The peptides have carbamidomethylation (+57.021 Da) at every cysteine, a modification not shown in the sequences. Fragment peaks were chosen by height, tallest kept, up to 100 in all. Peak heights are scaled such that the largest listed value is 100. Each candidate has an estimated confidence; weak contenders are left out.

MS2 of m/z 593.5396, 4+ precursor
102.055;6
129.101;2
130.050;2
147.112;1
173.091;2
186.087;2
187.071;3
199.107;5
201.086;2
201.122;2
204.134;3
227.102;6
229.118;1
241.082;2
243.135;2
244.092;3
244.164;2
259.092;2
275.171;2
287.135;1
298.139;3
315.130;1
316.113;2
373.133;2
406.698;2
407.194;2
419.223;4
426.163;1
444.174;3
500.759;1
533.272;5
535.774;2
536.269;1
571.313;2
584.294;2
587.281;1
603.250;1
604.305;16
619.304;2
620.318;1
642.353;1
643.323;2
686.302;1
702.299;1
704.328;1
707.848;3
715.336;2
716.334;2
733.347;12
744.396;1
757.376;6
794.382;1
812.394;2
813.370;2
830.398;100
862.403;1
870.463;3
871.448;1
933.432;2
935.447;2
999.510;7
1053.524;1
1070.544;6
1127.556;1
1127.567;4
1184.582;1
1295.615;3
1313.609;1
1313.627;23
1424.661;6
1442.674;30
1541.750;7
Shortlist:
1. KKGQEADLEAGGEEVPEANGSAGK [very strong, 99%]
Chemical formula: C97H159N29O40 | Calculated mass: 2370.1299 Da | Precursor error: -0.3 ppm | Explained intensity: 90% | Precursor neutral mass: 2370.129 Da
Peak assignments: y9 830.398, b14 1442.674, b13 1313.627, y7 604.305, y8 733.347, b9 999.510, b15 1541.750, int. PE 227.102, b14-H2O 1424.661, b7 757.376, imm(E) 102.055, b10 1070.544, y6 533.272, int. PE-CO 199.107, b11 1127.567, y5 419.223, b13-H2O 1295.615, y2 204.134, int. AD 187.071, int. PEA 298.139, b8 870.463, int. QEAD 444.174, int. GGE 244.092, b2++ 129.101, int. EAD 316.113, y9-H2O++ 406.698, int. EE 259.092, y3 275.171, b10++ 535.774, int. EA 201.086, int. DL-CO 201.122, int. EE-H2O 241.082, int. GGEE 373.133, y9-H2O 812.394, y8-H2O 715.336, y9-NH3 813.370, y4-NH3++ 173.091, b12-NH3++ 584.294, int. GQ 186.087, b5 571.313, int. LE 243.135, y9-NH3++ 407.194, int. GQE 315.130, b12 1184.582, y7-NH3 587.281, b10-NH3 1053.524, int. DL 229.118, y1 147.112, b6 642.353

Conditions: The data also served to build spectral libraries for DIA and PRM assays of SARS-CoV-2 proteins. For digestion, trypsin was used. The data come from Orbitrap Fusion Lumos.